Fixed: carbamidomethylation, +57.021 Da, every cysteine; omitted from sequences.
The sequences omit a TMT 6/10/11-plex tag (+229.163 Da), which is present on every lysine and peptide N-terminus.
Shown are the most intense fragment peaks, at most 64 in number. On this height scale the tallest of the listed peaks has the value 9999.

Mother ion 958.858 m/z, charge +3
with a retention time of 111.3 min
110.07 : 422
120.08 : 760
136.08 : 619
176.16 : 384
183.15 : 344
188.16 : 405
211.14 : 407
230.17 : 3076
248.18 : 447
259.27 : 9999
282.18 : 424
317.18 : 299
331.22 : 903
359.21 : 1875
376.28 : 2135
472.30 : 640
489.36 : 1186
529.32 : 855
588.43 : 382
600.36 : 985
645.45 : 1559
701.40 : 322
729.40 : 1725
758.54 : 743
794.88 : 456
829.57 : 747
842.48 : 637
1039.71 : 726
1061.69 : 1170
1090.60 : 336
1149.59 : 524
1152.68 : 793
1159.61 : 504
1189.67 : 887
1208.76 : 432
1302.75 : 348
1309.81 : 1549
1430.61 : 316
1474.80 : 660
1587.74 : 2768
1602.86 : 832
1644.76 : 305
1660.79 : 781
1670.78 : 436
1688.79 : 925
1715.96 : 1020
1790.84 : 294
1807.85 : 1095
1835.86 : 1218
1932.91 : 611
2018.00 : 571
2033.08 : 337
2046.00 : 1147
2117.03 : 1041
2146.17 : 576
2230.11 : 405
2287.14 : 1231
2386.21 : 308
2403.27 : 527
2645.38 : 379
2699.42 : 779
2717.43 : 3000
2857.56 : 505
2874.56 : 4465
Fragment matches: 376.28 [y1 +K] | 489.36 [y2 +L] | 588.43 [y3 +V] | 645.45 [y4 +G] | 758.54 [y5 +I] | 829.57 [y6 +A] | 1039.71 [y8 +PL] | 1715.96 [y13] | 2033.08 [y16 +TSE] | 2146.17 [y17 +L] | 2403.27 [y20 +GAE] | 359.21 [b1 +E] | 472.30 [b2 +L] | 529.32 [b3 +G] | 600.36 [b4 +A] | 729.40 [b5 +E] | 842.48 [b6 +L] | 1159.61 [b9 +TSE] | 1587.74 [b12 +YQD[+21.9819]] | 1688.79 [b13 +T] | 1835.86 [b14 +F] | 1932.91 [b15 +P] | 2046.00 [b16 +L] | 2117.03 [b17 +A] | 2230.11 [b18 +I] | 2287.14 [b19 +G] | 2386.21 [b20 +V] | 1670.78 [b13-H2O] | 331.22 [a1] | 701.40 [a5] | 1660.79 [a13] | 1807.85 [a14] | 2018.00 [a16] | 2874.56 [p] | 183.15 [internal-PL-CO] | 211.14 [internal-PL] | 282.18 [internal-PLA] | 120.08 [imm F] | 136.08 [imm Y] | 230.17 [intact tag]
Match: ELGAELTSEYQDTFPLAIGVLK, carrying a sodium ion in place of a proton (+21.982 Da) at an undetermined site, probability 0.90
From protein: Hypoxanthine-guanine phosphoribosyltransferase (hprT, P37472); Location: 22-43

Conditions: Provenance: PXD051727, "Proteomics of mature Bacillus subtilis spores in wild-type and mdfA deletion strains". Species: Bacillus subtilis PY79. Experimental condition: strain: PY79; material: mature spores; extract: high pH reversed-phase peptide fraction; fraction: 5. enzyme=trypsin. Acquisition was done on Orbitrap Fusion.